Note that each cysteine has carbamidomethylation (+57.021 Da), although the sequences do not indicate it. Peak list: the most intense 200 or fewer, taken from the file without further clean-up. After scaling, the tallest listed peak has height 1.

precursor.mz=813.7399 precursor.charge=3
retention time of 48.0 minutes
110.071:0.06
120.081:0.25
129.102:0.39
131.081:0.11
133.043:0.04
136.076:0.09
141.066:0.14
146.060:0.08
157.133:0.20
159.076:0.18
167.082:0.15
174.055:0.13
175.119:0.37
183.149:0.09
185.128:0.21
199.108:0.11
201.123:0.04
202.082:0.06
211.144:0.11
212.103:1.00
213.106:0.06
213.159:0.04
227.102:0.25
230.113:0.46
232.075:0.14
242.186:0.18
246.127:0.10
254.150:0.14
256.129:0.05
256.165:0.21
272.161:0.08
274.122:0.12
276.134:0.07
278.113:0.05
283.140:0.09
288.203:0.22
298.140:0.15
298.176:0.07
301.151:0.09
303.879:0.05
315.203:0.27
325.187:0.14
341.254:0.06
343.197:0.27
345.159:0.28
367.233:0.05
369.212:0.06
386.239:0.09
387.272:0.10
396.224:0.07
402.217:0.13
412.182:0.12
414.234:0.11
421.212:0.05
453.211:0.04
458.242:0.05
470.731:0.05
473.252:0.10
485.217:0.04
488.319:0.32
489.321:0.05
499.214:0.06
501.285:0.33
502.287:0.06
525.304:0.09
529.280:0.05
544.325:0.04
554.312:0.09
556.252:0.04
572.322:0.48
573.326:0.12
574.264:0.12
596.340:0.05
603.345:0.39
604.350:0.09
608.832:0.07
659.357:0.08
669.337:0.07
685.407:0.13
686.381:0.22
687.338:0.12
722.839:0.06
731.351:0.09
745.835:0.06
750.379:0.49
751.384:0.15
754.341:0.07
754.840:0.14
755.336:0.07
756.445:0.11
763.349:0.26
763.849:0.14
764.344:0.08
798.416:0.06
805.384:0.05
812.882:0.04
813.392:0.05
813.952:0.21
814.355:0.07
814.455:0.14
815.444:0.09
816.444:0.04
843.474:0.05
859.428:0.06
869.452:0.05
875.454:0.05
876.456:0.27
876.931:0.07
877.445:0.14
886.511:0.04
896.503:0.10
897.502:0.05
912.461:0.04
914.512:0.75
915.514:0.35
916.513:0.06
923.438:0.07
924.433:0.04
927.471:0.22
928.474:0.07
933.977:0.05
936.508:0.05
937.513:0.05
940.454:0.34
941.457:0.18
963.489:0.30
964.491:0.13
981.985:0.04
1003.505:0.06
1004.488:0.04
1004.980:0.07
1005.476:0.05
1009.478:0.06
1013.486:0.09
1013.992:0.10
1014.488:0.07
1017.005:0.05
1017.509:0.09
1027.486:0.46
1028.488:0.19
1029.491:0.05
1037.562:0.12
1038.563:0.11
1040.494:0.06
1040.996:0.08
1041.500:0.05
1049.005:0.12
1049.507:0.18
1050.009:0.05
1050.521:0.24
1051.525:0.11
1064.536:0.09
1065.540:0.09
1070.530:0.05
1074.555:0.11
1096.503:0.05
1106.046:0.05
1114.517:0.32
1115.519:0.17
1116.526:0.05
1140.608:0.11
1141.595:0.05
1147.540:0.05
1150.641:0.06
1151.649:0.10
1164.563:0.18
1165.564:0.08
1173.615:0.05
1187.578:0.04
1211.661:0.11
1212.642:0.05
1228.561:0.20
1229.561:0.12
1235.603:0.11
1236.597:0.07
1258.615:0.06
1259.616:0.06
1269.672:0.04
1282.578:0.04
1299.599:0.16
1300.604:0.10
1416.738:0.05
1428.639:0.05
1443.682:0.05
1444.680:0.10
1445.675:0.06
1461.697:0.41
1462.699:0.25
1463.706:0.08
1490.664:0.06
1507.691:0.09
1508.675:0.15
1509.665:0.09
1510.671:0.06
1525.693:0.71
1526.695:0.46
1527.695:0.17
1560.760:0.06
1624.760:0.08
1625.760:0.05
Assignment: ASALACLKVPEANSSW(kyn)M(ox)DTVIR [highly likely, 90%]
Mods: oxidation to kynurenine on W16 and oxidation on M17
Elemental formula: C103H171N29O35S2
Calculated mass: 2438.1934 Da
Intensity explained: 73%
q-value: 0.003
Source protein: Dihydrolipoyllysine-residue acetyltransferase component of pyruvate dehydrogenase complex, mitochondrial (DLAT, P10515)
Protein positions: 483-504
Neutral mass: 2438.198 Da
Order taken from the database: A1-S2
Matched peaks: 131.081 a2; 133.043 immonium C(cam); 141.066 b2-H2O; 157.133 internal-AL-CO; 159.076 b2; 175.119 y1; 185.128 internal-AL; 199.108 internal-PE-CO; 201.123 internal-TV; 202.082 internal-NS; 212.103 b3-H2O; 213.106 b3-H2O 13C; 213.159 internal-VI; 227.102 internal-PE; 230.113 b3; 232.075 internal-AC; 242.186 internal-LK; 246.127 internal-CL-CO; 254.150 internal-SAL-H2O; 256.165 internal-ALA; 272.161 internal-SAL; 274.122 internal-CL; 278.113 internal-SW(kyn); 288.203 y2; 298.140 internal-PEA; 315.203 a4; 325.187 b4-H2O; 341.254 internal-LKV; 343.197 b4; 345.159 internal-LAC; 386.239 a5; 387.272 y3; 396.224 b5-H2O; 402.217 internal-CLK; 412.182 internal-PEAN; 414.234 b5; 458.242 internal-LACL; 470.731 y7++; 473.252 internal-ACLK; 488.319 y4; 489.321 y4 13C; 499.214 internal-PEANS; 501.285 internal-CLKV; 502.287 internal-CLKV 13C; 556.252 b6-H2O; 574.264 b6; 603.345 y5; 604.350 y5 13C; 669.337 b7-H2O; 686.381 y6-CH4SO; 731.351 y13-CH4SO++; 750.379 y6; 751.384 y6 13C; 754.341 y13-H2O++; 754.840 y13-NH3++; 755.336 y13-NH3++ 13C; 763.349 y13++; 763.849 y13++ 13C; 764.344 y13++ 13C2; 798.416 b8-NH3; 815.444 b8; 816.444 b8 13C; 876.456 y7-CH4SO; 876.931 y15++; 886.511 a9; 896.503 b9-H2O; 897.502 b9-H2O 13C; 914.512 b9; 915.514 b9 13C; 916.513 b9 13C2; 940.454 y7; 941.457 y7 13C; 963.489 y8-CH4SO; 964.491 y8-CH4SO 13C; 1004.488 y17-H2O++; 1004.980 y17-NH3++; 1005.476 y17-NH3++ 13C; 1009.478 y8-H2O; 1013.486 y17++; 1013.992 y17++ 13C; 1014.488 y17++ 13C2; 1017.005 y18-CH4SO++; 1017.509 y18-CH4SO++ 13C; 1027.486 y8; 1028.488 y8 13C; 1029.491 y8 13C2; 1040.494 y18-NH3++; 1040.996 y18-NH3++ 13C; 1041.500 y18-NH3++ 13C2; 1049.005 y18++; 1049.507 y18++ 13C; 1050.009 y18++ 13C2; 1050.521 y9-CH4SO; 1051.525 y9-CH4SO 13C; 1096.503 y9-H2O; 1114.517 y9; 1115.519 y9 13C; 1116.526 y9 13C2; 1140.608 b11; 1164.563 y10-CH4SO; 1165.564 y10-CH4SO 13C; 1228.561 y10; 1229.561 y10 13C; 1235.603 y11-CH4SO; 1236.597 y11-CH4SO 13C; 1282.578 y11-NH3; 1299.599 y11; 1300.604 y11 13C; 1428.639 y12; 1461.697 y13-CH4SO; 1462.699 y13-CH4SO 13C; 1463.706 y13-CH4SO 13C2; 1507.691 y13-H2O; 1508.675 y13-NH3; 1525.693 y13; 1526.695 y13 13C; 1527.695 y13 13C2; 1560.760 y14-CH4SO; 1624.760 y14; 1625.760 y14 13C

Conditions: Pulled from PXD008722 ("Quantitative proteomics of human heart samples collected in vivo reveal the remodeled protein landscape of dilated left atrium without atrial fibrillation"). Organism: Homo sapiens. Conditions of this sample: material: right atrium biopsy; clinical group: mitral valve regurgitation; fraction: 5. Digestion protease: trypsin. Fragment spectra were generated by HCD and measured on Q Exactive.